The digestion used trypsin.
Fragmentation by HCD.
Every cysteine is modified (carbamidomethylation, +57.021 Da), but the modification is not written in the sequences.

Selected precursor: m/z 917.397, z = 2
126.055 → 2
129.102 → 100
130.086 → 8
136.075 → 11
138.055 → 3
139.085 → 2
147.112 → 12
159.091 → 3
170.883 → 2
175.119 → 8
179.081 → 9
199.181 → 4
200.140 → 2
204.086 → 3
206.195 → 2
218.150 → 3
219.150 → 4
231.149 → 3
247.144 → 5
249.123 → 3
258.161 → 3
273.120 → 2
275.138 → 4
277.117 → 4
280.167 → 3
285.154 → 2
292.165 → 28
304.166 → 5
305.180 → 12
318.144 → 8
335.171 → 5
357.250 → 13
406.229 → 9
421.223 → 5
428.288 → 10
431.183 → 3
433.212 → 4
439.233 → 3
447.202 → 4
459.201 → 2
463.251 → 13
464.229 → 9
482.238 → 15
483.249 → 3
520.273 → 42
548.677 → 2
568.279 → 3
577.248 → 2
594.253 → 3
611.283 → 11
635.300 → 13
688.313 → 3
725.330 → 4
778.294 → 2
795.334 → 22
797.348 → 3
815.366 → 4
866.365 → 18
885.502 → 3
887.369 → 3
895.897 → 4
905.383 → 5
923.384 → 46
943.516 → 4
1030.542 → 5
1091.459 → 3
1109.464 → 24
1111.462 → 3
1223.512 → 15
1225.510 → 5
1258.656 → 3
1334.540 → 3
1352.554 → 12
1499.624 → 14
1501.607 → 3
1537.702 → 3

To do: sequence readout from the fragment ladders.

Neutral mass 1832.779 Da (precursor m/z 917.397, 2+).

For the y series, read from the C-terminus and start from water plus a proton (19.018):
y1 147.112: +128.094 = K
y3 305.180: +158.068 = tentatively A + S, or G + T, order unknown
y4 406.229: +101.049 = T
y5 463.251: +57.022 = G
y6 520.273: +57.022 = G
y7 635.300: +115.027 = D
y8 795.334: +160.034 = C(+57.02)
y9 866.365: +71.031 = A
y10 923.384: +57.019 = G
y11 1109.464: +186.080 = W
y12 1223.512: +114.048 = N
y13 1352.554: +129.042 = E
y14 1499.624: +147.070 = F
How far from the last y ion to MH+? 334.16 = a gap, left open

From a start of one proton (1.007), the b ions read from the N-terminal end:
b(n) 335.171: +334.164 = a gap, left open
b(n) 482.238: +147.067 = F
b(n) 611.283: +129.045 = E
b(n) 725.330: +114.047 = N

From these steps alone: [334.164]FENWGACDGGT[158.068]K.

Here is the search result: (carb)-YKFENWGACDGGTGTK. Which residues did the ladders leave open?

The gap of 334.164 is (carb)-YK, calculated 334.164.
The gap of 158.068 is GT, calculated 158.069.
Calculated mass 1832.779 Da; observed 1832.779 Da.

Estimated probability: 0.99
Annotated peaks: y1-H2O = 129.102, y1-NH3 = 130.086, Imm-Y = 136.075, y1 = 147.112, Imm-W = 159.091, a1 = 179.081, int FE-CO = 249.123, int GGTG = 273.120, int FE = 277.117, y3 = 305.180, b2-NH3 = 318.144, b2 = 335.171, y4 = 406.229, y5 = 463.251, b3-H2O = 464.229, b3 = 482.238, y6 = 520.273, b4-NH3 = 594.253, b4 = 611.283, y7 = 635.300, b5 = 725.330, y8-NH3 = 778.294, y8 = 795.334, y9 = 866.365, y10-H2O = 905.383, y10 = 923.384, y11-H2O = 1091.459, y11 = 1109.464, y12 = 1223.512, y13-H2O = 1334.540, y13 = 1352.554, y14 = 1499.624